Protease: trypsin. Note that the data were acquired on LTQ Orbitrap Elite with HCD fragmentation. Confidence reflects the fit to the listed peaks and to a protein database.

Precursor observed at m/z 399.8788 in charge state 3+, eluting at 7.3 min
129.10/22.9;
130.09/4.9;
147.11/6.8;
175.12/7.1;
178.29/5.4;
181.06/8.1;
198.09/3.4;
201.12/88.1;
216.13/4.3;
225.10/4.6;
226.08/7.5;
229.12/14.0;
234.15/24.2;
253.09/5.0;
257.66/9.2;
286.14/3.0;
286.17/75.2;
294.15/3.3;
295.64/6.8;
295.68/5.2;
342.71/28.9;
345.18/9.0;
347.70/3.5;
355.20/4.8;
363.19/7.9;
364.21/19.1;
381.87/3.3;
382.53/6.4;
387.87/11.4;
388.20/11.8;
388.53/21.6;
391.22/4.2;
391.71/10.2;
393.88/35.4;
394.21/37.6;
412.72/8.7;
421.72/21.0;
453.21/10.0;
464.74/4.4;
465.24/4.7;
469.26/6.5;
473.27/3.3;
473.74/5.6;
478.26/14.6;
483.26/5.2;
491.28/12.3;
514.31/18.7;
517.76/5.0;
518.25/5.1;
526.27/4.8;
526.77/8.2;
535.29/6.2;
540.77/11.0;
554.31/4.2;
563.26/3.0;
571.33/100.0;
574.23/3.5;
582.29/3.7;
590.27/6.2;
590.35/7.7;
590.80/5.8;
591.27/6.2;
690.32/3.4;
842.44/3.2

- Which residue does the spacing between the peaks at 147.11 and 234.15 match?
  With a residue mass of 87.03, serine (S) matches the gap of 87.04.

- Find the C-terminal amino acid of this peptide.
  K, lysine.

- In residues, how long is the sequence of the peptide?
  Residues: 10.

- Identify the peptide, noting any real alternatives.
  QNLDHVKESK
Chance of being right: 0.99

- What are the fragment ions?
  [(129.10, "y1-H2O"), (130.09, "y1-NH3"), (147.11, "y1"), (216.13, "y2-H2O"), (225.10, "b2-H2O"), (226.08, "b2-NH3"), (234.15, "y2"), (295.64, "b5-H2O++"), (295.68, "y5++"), (345.18, "y3-H2O"), (355.20, "y6-H2O++"), (363.19, "y3"), (364.21, "y6++"), (393.88, "precursor-H2O+++"), (394.21, "precursor-NH3+++"), (412.72, "y7-H2O++"), (421.72, "y7++"), (453.21, "b4-H2O"), (469.26, "y8-H2O++"), (473.27, "y4-H2O"), (473.74, "b8-H2O++"), (478.26, "y8++"), (491.28, "y4"), (526.27, "b9++"), (535.29, "y9++"), (590.27, "b5-H2O"), (590.35, "y5"), (690.32, "b6-NH3"), (842.44, "y7")]

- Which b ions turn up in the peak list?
  b9.

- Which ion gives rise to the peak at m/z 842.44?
  The signal at m/z 842.44 is annotated y7: the last 7 residues (DHVKESK), charge 1+.

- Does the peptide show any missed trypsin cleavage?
  missed=1; after K7.

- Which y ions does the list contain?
  y1, y2, y3, y4, y5, y6, y7, y8 and y9.